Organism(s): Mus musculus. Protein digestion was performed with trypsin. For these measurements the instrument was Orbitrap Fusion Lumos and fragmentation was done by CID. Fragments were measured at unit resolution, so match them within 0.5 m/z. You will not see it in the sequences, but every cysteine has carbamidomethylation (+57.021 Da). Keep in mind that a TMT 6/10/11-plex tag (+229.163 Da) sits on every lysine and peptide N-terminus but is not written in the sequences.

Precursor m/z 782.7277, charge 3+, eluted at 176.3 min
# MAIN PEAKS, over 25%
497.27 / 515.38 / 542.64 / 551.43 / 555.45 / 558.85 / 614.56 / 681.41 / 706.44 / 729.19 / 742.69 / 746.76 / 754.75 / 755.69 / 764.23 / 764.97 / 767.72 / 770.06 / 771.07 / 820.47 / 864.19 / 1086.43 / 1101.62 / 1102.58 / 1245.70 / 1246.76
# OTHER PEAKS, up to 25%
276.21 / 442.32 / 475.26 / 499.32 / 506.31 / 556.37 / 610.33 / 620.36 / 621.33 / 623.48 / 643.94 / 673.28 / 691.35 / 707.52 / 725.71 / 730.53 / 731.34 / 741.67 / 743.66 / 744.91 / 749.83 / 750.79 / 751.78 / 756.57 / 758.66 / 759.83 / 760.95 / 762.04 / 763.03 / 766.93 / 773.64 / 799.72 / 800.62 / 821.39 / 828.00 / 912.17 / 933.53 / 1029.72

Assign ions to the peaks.
276.21: y2
442.32: b2
506.31: y4
551.43: y10++
555.45: b3
556.37: b3 isotope
614.56: b9-H2O++
623.48: b9++
706.44: y6
764.23: b12++
820.47: y7
821.39: y7 isotope
912.17: b15-H2O++
933.53: y8
1029.72: b7
1086.43: b18++
1101.62: y10
1102.58: y10 isotope
1245.70: b9
1246.76: b9 isotope

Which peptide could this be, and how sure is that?
LVLPM(ox)DDSEPALNSLDDTR
Match probability: 0.99

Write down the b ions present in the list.
b2, b3, b7, b9, b12 and b18.

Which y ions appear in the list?
y2, y4, y6, y7, y8 and y10.

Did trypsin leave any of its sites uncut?
None present.

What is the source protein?
Sodium/hydrogen exchanger 6 (Slc9a6, A1L3P4), residues 680 to 698.